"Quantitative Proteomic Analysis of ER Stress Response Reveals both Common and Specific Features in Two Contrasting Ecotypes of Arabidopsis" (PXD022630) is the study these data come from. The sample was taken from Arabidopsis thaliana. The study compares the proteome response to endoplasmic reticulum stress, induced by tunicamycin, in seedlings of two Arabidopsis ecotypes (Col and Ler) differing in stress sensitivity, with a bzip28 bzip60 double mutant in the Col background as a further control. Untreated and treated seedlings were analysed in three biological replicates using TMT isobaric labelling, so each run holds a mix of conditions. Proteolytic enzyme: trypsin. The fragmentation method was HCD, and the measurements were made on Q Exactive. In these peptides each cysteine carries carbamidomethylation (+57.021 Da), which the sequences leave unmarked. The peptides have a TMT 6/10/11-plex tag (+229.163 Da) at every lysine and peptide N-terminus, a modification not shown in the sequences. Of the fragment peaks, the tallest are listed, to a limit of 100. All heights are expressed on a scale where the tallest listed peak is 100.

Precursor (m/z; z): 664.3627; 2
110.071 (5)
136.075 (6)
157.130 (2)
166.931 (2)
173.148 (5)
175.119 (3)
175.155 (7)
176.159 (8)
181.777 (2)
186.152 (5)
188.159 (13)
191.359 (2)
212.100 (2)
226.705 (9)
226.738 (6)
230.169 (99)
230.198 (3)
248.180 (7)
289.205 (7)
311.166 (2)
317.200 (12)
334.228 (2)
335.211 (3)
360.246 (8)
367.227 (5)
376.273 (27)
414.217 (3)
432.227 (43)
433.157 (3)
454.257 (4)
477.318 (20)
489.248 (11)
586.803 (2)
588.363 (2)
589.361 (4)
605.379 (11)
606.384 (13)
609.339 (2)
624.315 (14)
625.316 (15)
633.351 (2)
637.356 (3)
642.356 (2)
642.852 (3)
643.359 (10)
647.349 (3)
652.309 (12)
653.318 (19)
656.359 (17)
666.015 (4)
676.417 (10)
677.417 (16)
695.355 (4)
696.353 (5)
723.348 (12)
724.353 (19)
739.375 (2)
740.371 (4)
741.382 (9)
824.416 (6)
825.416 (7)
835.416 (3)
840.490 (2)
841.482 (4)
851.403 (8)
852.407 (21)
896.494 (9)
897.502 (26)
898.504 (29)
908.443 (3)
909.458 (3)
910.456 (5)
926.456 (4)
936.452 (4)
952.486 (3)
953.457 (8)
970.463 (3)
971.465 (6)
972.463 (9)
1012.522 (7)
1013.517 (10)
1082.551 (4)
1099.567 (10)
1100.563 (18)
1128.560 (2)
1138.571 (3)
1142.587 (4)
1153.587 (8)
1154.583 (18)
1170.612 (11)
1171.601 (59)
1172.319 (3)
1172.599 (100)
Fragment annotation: 376.273 [y1]; 477.318 [y2]; 605.379 [y3]; 676.417 [y4]; 896.494 [y6]; 317.200 [b1]; 432.227 [b2]; 489.248 [b3]; 652.309 [b4]; 723.348 [b5]; 851.403 [b6]; 414.217 [b2-H2O]; 289.205 [a1]; 624.315 [a4]; 695.355 [a5]; 136.075 [immonium Y]; 230.169 [whole tag]
Ranked matches: {"SDGYAQTK": "99%"}
Modifications: only the fixed ones; Formula: C52[13C]8H96N12[15N]2O19; Matched intensity: 32%